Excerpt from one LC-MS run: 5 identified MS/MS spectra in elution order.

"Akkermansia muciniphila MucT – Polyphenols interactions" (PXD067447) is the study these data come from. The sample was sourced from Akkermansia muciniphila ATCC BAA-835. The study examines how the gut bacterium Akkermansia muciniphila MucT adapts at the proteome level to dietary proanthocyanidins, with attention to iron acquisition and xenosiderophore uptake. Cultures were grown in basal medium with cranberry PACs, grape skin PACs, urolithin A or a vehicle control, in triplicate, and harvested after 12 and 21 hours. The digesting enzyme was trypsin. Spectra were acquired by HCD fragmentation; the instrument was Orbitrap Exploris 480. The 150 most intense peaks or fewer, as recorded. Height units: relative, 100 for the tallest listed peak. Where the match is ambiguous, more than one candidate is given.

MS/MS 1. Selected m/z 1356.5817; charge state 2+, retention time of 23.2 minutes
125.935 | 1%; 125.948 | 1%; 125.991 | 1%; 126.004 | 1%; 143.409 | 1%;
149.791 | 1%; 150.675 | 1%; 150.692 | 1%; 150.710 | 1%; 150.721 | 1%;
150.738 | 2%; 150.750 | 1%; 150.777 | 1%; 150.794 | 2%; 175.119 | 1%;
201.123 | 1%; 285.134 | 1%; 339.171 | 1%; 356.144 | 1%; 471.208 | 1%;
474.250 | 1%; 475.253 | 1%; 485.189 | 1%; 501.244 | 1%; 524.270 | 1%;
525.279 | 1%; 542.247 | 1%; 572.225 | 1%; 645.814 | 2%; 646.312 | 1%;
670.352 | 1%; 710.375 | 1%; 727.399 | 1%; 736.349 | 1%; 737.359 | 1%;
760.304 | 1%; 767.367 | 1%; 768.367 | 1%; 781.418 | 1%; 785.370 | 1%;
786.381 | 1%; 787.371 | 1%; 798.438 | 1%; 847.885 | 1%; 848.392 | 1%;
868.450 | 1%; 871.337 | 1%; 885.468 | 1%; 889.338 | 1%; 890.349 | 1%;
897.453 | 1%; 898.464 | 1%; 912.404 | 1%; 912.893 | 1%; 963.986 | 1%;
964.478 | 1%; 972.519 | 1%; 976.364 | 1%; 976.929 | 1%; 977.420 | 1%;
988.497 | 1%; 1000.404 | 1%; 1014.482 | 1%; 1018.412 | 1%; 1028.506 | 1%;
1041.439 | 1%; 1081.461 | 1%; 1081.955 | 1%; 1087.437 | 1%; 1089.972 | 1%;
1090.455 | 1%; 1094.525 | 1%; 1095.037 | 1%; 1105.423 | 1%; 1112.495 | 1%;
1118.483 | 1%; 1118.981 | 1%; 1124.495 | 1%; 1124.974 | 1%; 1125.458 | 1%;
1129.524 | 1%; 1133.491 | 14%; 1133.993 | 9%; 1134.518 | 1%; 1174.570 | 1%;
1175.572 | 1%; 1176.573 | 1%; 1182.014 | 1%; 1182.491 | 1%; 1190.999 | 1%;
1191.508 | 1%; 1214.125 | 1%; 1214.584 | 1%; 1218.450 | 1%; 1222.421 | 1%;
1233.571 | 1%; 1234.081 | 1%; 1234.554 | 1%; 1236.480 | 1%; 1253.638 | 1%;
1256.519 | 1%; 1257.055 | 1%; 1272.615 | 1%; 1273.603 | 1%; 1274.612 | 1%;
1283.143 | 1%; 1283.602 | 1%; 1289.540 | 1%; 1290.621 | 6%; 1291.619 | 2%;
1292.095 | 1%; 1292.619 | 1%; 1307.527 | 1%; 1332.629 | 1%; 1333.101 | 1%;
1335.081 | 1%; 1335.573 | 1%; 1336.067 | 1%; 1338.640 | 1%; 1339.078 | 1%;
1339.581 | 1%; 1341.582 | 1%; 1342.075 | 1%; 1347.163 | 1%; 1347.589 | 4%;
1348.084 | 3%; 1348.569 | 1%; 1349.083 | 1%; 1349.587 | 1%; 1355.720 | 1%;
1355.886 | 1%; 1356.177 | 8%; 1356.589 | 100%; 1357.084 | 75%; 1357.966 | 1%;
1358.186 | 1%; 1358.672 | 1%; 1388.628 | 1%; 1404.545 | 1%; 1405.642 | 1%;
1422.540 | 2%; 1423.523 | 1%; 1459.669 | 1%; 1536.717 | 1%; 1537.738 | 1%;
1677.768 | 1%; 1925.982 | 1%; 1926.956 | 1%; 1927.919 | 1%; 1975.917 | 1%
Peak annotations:
175.119,y1
201.123,b2
356.144,internal-PEE
474.250,y4
475.253,y4 isotope
485.189,internal-PEEE
645.814,y13 2+
646.312,y13 2+ isotope
710.375,y6-NH3
727.399,y6
760.304,b7
781.418,y7-NH3
798.438,y7
847.885,y17 2+
848.392,y17 2+ isotope
868.450,y8-NH3
871.337,b8-H2O
885.468,y8
912.404,y18 2+
972.519,y9
976.929,y19 2+
1000.404,b9-H2O
1018.412,b9
1041.439,y20 2+
1081.461,y21-NH3 2+
1081.955,y21-NH3 2+ isotope
1087.437,b10-H2O
1089.972,y21 2+
1105.423,b10
1124.495,y22-H2O 2+
1124.974,y22-NH3 2+
1129.524,y11-NH3
1133.491,y22 2+
1133.993,y22 2+ isotope
1182.014,y23-H2O 2+
1182.491,y23-NH3 2+
1190.999,y23 2+
1191.508,y23 2+ isotope
1218.450,b11-H2O
1236.480,b11
1256.519,y24 2+
1272.615,y13-H2O
1273.603,y13-NH3
1274.612,y13-NH3 isotope
1290.621,y13
1291.619,y13 isotope
1292.619,y13 2nd isotope
1307.527,b12
1347.589,prec-H2O 2+
1348.084,prec-H2O 2+ isotope
1356.589,prec 2+
1357.084,prec 2+ isotope
1388.628,y14-NH3
1404.545,b13-H2O
1405.642,y14
1422.540,b13
1459.669,y15-NH3
ID: SLMDSPEEESMADGSSSSSAPRPAMR (confidence 99%)
PTMs: none
Elemental formula: C106H174N32O45S3
Explained intensity: 85%
Observed mass: 2711.149 Da

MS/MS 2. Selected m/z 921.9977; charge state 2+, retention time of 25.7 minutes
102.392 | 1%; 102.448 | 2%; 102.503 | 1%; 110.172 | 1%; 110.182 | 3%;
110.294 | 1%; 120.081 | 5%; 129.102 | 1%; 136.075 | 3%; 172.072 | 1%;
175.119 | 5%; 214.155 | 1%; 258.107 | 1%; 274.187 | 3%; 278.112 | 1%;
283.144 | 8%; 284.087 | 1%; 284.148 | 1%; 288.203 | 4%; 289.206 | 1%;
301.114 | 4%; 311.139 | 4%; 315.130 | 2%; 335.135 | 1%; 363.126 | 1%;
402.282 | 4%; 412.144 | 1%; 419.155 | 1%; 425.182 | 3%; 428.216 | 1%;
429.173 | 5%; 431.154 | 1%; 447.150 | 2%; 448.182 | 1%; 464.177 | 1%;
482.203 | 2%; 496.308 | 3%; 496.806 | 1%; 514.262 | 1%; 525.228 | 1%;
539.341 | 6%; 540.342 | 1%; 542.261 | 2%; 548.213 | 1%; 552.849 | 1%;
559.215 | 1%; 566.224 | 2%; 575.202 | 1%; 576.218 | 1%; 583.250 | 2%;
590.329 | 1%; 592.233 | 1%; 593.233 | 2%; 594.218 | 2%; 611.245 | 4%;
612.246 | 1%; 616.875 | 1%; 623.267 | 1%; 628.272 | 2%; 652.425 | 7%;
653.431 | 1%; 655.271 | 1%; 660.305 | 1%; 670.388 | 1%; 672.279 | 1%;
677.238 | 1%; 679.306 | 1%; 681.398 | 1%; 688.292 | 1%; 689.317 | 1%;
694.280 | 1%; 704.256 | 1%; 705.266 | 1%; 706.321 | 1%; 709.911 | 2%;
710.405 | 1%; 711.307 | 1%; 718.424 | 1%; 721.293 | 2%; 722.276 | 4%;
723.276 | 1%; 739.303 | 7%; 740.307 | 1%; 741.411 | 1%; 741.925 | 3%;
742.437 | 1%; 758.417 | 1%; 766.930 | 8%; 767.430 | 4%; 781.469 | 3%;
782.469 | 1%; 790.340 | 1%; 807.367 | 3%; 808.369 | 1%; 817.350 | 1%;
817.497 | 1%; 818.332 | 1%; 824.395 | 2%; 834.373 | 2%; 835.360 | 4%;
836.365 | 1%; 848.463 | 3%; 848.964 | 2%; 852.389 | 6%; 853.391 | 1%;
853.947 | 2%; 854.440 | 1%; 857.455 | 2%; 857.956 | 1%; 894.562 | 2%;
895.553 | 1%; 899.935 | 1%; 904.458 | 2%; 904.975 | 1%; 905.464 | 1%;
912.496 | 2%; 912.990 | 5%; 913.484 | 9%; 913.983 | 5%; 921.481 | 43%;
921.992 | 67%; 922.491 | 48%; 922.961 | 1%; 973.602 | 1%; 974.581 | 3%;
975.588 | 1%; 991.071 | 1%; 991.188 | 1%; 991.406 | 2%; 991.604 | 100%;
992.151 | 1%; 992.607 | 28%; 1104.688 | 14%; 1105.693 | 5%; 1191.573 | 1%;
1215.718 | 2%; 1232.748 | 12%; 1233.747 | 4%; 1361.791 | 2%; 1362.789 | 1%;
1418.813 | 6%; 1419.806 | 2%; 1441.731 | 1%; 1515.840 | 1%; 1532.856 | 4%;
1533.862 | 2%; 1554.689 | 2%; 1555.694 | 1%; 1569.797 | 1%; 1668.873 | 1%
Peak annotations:
120.081,immonium F
136.075,immonium Y
172.072,internal-NG
175.119,y1
258.107,internal-EQ
274.187,y2
278.112,internal-YN
283.144,a2
284.148,a2 isotope
301.114,internal-NGE
311.139,b2
315.130,internal-GEQ
335.135,internal-YNG
402.282,y3
425.182,b3
428.216,internal-GEQI
429.173,internal-NGEQ
464.177,internal-YNGE
482.203,b4
496.308,y8 2+
496.806,y8 2+ isotope
539.341,y4
540.342,y4 isotope
552.849,y9 2+
583.250,a5
590.329,internal-PLELH
593.233,b5-H2O
594.218,b5-NH3
611.245,b5
612.246,b5 isotope
616.875,y10 2+
652.425,y5
653.431,y5 isotope
681.398,y11 2+
709.911,y12 2+
711.307,a6
718.424,internal-PLELHK
721.293,b6-H2O
722.276,b6-NH3
723.276,b6-NH3 isotope
739.303,b6
740.307,b6 isotope
758.417,y13-NH3 2+
766.930,y13 2+
767.430,y13 2+ isotope
781.469,y6
782.469,y6 isotope
824.395,a7
834.373,b7-H2O
835.360,b7-NH3
836.365,b7-NH3 isotope
848.463,y14 2+
848.964,y14 2+ isotope
852.389,b7
853.391,b7 isotope
912.990,prec-H2O 2+
913.484,prec-NH3 2+
913.983,prec-NH3 2+ isotope
921.992,prec 2+
922.491,prec 2+ isotope
973.602,y8-H2O
974.581,y8-NH3
975.588,y8-NH3 isotope
991.604,y8
992.607,y8 isotope
1104.688,y9
1105.693,y9 isotope
1191.573,b10
1215.718,y10-NH3
1232.748,y10
1233.747,y10 isotope
1361.791,y11
1362.789,y11 isotope
1418.813,y12
1419.806,y12 isotope
1515.840,y13-NH3
1532.856,y13
1533.862,y13 isotope
1569.797,b13
1668.873,b14
ID: FYNGEQIPLELHKVR (confidence 99%)
PTMs: none
Elemental formula: C85H131N23O23
Explained intensity: 79%
Observed mass: 1841.981 Da

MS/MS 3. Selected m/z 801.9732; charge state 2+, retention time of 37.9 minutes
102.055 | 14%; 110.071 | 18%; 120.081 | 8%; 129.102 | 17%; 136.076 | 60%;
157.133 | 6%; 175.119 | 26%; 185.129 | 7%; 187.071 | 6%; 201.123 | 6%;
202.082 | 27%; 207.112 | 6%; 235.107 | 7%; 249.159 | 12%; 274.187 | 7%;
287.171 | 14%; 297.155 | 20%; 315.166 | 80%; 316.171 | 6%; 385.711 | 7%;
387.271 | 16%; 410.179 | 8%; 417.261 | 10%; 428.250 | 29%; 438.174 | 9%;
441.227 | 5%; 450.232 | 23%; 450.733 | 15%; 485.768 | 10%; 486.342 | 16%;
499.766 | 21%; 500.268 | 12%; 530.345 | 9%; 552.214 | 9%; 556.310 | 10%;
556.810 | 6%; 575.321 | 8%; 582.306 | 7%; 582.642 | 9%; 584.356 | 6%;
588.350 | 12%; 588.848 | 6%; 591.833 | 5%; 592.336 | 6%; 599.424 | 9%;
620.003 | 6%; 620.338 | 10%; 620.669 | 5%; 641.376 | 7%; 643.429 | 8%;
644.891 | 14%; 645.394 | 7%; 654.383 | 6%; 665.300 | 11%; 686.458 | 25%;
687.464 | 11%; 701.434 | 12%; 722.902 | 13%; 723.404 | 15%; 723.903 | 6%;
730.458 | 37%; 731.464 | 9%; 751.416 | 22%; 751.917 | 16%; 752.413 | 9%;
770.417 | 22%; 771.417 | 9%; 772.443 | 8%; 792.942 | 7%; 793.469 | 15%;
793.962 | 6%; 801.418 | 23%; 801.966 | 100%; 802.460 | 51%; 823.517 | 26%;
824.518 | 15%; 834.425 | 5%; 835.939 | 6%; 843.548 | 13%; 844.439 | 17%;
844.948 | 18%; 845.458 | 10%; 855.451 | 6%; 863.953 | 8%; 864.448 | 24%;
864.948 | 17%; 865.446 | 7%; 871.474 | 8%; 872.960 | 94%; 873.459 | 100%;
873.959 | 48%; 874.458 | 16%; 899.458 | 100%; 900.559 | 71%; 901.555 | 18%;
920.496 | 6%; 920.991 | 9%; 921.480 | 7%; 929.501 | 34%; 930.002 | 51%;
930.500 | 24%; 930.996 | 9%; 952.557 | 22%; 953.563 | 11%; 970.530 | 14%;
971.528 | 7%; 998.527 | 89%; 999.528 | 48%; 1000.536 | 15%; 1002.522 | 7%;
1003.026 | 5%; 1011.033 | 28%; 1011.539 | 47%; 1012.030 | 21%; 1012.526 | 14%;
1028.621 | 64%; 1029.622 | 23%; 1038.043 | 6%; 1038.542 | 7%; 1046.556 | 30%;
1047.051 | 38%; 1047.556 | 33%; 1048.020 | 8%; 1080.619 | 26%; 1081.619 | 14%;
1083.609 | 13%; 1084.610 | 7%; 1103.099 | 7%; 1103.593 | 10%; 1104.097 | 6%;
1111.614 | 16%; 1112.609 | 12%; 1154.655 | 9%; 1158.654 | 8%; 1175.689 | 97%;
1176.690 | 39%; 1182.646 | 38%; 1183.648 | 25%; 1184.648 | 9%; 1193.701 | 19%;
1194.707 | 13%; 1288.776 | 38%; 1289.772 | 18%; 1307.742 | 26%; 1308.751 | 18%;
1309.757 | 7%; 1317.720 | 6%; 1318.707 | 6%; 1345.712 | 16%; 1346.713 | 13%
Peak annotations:
120.081,immonium F
129.102,y1-H2O
202.082,b2
287.171,a3
297.155,b3-H2O
315.166,b3
316.171,b3 isotope
417.261,y3
428.250,b4
530.345,y4
575.321,b5
588.350,y10 2+
588.848,y10 2+ isotope
643.429,y5
644.891,y11 2+
645.394,y11 2+ isotope
701.434,y12 2+
730.458,y6
731.464,y6 isotope
793.469,prec-NH3 2+
801.966,prec 2+
843.548,y7
900.559,y8
901.555,y8 isotope
1028.621,y9
1029.622,y9 isotope
1158.654,y10-NH3
1175.689,y10
1176.690,y10 isotope
1288.776,y11
1289.772,y11 isotope
ID: NSLLFQGISLINRK (confidence 99%)
PTMs: none
Elemental formula: C72H123N21O20
Explained intensity: 28%
Observed mass: 1601.932 Da
Looks chimeric with: VRLTNGEEVIAYIGGEGHNLQEHSIVLVR, 4+, precursor 801.43. Ions: y1 175.119, y2 274.187, y3 387.271, y4 486.342, b5 584.356, y5 599.424, b6 641.376, y6 686.458, b7 770.417, y7 823.517, b8 899.458, y8 952.557, b9 998.527, y9 1080.619, b10 1111.614, b11 1182.646, y10 1193.701, y11 1307.742, b12 1345.712

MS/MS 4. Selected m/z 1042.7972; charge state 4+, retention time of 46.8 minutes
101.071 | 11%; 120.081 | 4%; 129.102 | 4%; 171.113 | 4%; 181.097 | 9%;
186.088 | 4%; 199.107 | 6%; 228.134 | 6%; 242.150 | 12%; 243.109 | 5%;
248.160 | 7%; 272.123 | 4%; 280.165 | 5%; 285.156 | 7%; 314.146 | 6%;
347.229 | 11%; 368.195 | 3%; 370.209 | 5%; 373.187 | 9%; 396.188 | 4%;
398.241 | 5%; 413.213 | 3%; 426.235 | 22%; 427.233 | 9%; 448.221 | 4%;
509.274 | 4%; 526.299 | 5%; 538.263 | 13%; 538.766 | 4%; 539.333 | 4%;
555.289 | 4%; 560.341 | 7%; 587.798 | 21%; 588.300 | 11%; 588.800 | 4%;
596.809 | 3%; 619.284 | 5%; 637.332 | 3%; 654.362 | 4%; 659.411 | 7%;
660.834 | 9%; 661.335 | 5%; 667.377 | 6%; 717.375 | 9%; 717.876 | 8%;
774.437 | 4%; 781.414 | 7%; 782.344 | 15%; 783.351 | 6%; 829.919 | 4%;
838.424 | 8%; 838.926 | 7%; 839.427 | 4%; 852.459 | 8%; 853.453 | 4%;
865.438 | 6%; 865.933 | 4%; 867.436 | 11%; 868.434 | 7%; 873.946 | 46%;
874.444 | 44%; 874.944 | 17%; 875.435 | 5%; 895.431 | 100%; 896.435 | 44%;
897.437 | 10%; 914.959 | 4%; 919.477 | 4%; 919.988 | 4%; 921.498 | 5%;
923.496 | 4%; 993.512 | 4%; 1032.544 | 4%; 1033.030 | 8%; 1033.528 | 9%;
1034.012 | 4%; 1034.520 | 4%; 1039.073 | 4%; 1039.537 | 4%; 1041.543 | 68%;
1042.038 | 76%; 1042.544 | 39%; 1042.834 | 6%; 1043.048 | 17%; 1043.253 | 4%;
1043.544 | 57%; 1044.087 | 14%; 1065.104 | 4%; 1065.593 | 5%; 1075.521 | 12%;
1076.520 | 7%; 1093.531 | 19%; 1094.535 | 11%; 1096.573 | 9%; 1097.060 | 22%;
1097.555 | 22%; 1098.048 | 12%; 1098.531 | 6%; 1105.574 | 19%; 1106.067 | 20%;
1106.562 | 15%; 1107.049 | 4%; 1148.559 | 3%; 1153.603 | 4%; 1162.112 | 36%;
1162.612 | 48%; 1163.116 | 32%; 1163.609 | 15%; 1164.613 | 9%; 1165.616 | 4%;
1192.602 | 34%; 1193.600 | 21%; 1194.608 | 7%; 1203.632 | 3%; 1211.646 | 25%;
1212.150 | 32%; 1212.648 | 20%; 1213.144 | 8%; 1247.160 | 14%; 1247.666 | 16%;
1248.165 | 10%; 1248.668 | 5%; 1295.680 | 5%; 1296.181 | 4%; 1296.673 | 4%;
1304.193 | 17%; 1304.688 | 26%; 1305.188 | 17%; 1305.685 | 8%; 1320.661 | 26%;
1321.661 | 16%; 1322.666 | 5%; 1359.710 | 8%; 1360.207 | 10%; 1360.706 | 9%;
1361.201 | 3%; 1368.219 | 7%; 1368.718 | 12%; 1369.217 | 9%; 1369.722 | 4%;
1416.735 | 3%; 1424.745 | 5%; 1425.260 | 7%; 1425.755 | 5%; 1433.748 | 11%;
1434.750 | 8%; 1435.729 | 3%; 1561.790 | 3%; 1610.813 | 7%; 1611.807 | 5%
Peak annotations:
101.071,immonium Q
120.081,immonium F
129.102,y1-H2O
171.113,internal-AV
181.097,internal-PT-H2O
186.088,internal-NA
199.107,internal-PT
228.134,internal-VQ
242.150,internal-QL
243.109,internal-QN
248.160,y2
285.156,internal-NAV
314.146,internal-QNA
347.229,y3
370.209,internal-QLQ
373.187,internal-QPF
398.241,internal-NAVL
413.213,internal-QNAV
426.235,internal-PTVQ
427.233,internal-LQNA
448.221,b7 2+
538.263,b9-H2O 2+
538.766,b9-H2O 2+ isotope
560.341,y5
587.798,b10-H2O 2+
588.300,b10-H2O 2+ isotope
588.800,b10-H2O 2+ 2nd isotope
596.809,b10 2+
619.284,b5
659.411,y6
660.834,b11 2+
661.335,b11 2+ isotope
667.377,internal-PTVQLQ
717.375,b12 2+
717.876,b12 2+ isotope
774.437,y7
781.414,b13 2+
782.344,b6
783.351,b6 isotope
829.919,b14-NH3 2+
838.424,b14 2+
838.926,b14 2+ isotope
839.427,b14 2+ 2nd isotope
865.438,b15-NH3 2+
865.933,b15-NH3 2+ isotope
867.436,a7
868.434,a7 isotope
873.946,b15 2+
874.444,b15 2+ isotope
874.944,b15 2+ 2nd isotope
895.431,b7
896.435,b7 isotope
897.437,b7 2nd isotope
914.959,b16-NH3 2+
919.477,y16 2+
921.498,y8
1032.544,y18-H2O 2+
1033.030,y18-NH3 2+
1033.528,y18-NH3 2+ isotope
1075.521,b9-H2O
1076.520,b9-H2O isotope
1093.531,b9
1094.535,b9 isotope
1096.573,y19-H2O 2+
1097.060,y19-NH3 2+
1097.555,y19-NH3 2+ isotope
1098.048,y19-NH3 2+ 2nd isotope
1105.574,y19 2+
1106.067,y19 2+ isotope
1106.562,y19 2+ 2nd isotope
1153.603,y20-NH3 2+
1162.112,y20 2+
1162.612,y20 2+ isotope
1163.116,y20 2+ 2nd isotope
1163.609,y20 2+ 3rd isotope
1164.613,a10
1165.616,a10 isotope
1192.602,b10
1193.600,b10 isotope
1194.608,b10 2nd isotope
1211.646,y21 2+
1212.150,y21 2+ isotope
1212.648,y21 2+ 2nd isotope
1213.144,y21 2+ 3rd isotope
1247.160,y22 2+
1247.666,y22 2+ isotope
1248.165,y22 2+ 2nd isotope
1248.668,y22 2+ 3rd isotope
1295.680,y23-NH3 2+
1296.181,y23-NH3 2+ isotope
1296.673,y23-NH3 2+ 2nd isotope
1304.193,y23 2+
1304.688,y23 2+ isotope
1305.188,y23 2+ 2nd isotope
1305.685,y23 2+ 3rd isotope
1320.661,b11
1321.661,b11 isotope
1322.666,b11 2nd isotope
1359.710,y24-NH3 2+
1360.207,y24-NH3 2+ isotope
1360.706,y24-NH3 2+ 2nd isotope
1361.201,y24-NH3 2+ 3rd isotope
1368.219,y24 2+
1368.718,y24 2+ isotope
1369.217,y24 2+ 2nd isotope
1369.722,y24 2+ 3rd isotope
1424.745,y25 2+
1433.748,b12
1434.750,b12 isotope
1561.790,b13
1610.813,y14
1611.807,y14 isotope
ID: RGFEEYLPTVQLQNAVLQPFQVTNTMNKFDVNVVTK (confidence 99%)
PTMs: none
Elemental formula: C188H295N49O56S
Explained intensity: 77%
Observed mass: 4167.160 Da

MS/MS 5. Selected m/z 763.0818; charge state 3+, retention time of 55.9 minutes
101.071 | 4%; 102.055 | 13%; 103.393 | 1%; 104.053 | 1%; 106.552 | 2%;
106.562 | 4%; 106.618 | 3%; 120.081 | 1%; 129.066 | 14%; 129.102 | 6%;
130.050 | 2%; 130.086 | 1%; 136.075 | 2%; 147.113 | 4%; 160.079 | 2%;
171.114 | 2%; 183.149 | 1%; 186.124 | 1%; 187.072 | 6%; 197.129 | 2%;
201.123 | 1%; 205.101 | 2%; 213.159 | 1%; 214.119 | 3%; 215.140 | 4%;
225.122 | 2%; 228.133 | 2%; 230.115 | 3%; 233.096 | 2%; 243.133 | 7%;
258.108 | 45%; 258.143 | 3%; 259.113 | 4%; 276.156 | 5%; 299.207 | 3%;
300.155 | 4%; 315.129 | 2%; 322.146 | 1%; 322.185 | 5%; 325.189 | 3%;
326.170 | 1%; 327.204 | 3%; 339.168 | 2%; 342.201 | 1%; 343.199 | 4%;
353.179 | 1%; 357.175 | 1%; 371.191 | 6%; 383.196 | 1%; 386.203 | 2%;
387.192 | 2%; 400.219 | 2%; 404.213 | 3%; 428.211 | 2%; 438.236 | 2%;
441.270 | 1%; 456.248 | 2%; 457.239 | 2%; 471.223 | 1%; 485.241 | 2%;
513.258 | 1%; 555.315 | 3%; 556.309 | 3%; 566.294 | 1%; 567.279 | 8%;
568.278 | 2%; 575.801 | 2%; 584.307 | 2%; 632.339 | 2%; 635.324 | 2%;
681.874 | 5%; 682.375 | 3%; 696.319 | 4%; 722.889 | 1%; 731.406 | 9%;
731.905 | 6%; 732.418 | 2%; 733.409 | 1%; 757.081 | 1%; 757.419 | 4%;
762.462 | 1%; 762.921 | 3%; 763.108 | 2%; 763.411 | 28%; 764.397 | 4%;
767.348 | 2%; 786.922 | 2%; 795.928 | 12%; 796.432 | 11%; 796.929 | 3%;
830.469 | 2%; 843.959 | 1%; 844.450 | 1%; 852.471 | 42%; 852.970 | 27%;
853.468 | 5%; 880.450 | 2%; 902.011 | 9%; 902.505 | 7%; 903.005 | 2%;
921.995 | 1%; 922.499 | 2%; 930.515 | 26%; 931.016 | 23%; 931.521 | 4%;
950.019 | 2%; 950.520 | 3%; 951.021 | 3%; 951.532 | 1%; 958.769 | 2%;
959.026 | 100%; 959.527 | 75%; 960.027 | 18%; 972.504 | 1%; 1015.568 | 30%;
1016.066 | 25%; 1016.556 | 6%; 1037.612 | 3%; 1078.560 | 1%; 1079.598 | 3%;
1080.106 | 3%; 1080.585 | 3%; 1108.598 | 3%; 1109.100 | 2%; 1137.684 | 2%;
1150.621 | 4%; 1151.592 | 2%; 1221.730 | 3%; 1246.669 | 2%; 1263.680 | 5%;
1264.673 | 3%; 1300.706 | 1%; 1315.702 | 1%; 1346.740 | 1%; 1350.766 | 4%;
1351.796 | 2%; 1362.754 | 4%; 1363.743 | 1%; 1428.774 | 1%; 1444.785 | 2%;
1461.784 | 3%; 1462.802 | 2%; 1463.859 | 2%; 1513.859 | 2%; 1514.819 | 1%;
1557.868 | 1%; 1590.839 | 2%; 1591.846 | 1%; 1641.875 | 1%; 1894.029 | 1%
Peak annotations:
101.071,a2
102.055,immonium E
129.066,b2
129.102,y1-H2O
130.086,y1-NH3
136.075,immonium Y
147.113,y1
171.114,internal-LG
187.072,internal-GE
213.159,internal-VL
214.119,internal-GGV
215.140,internal-EL-CO
225.122,internal-EL-H2O
228.133,internal-LN
230.115,a3
243.133,internal-EL
258.108,b3
258.143,y2-H2O
259.113,b3 isotope
276.156,y2
300.155,internal-GEL
327.204,internal-VLN
342.201,internal-VLE
343.199,a4
353.179,b4-H2O
357.175,internal-GELG
371.191,b4
386.203,y3-H2O
387.192,y3-NH3
400.219,a5
404.213,y3
428.211,b5
441.270,internal-VLEV
457.239,a6
485.241,b6
556.309,a7
566.294,b7-H2O
567.279,y4
568.278,y4 isotope
575.801,y9 2+
584.307,b7
632.339,y10 2+
681.874,y11 2+
682.375,y11 2+ isotope
696.319,y5
722.889,y12-NH3 2+
731.406,y12 2+
731.905,y12 2+ isotope
757.081,prec-H2O 3+
757.419,prec-H2O 3+ isotope
767.348,y6
786.922,y13-H2O 2+
795.928,y13 2+
796.432,y13 2+ isotope
796.929,y13 2+ 2nd isotope
843.959,y14-NH3 2+
852.471,y14 2+
852.970,y14 2+ isotope
853.468,y14 2+ 2nd isotope
880.450,y7
902.011,y15 2+
902.505,y15 2+ isotope
903.005,y15 2+ 2nd isotope
921.995,y16-NH3 2+
922.499,y16-NH3 2+ isotope
930.515,y16 2+
931.016,y16 2+ isotope
931.521,y16 2+ 2nd isotope
950.019,y17-H2O 2+
950.520,y17-NH3 2+
951.021,y17-NH3 2+ isotope
959.026,y17 2+
959.527,y17 2+ isotope
960.027,y17 2+ 2nd isotope
1015.568,y18 2+
1016.066,y18 2+ isotope
1108.598,y20 2+
1109.100,y20 2+ isotope
1263.680,y10
1264.673,y10 isotope
1362.754,y11
1444.785,y12-NH3
1590.839,y13
1591.846,y13 isotope
ID: AGELGGVLEVVLNRLAEYQEK (confidence 99%)
PTMs: none
Elemental formula: C101H167N27O33
Explained intensity: 81%
Observed mass: 2286.224 Da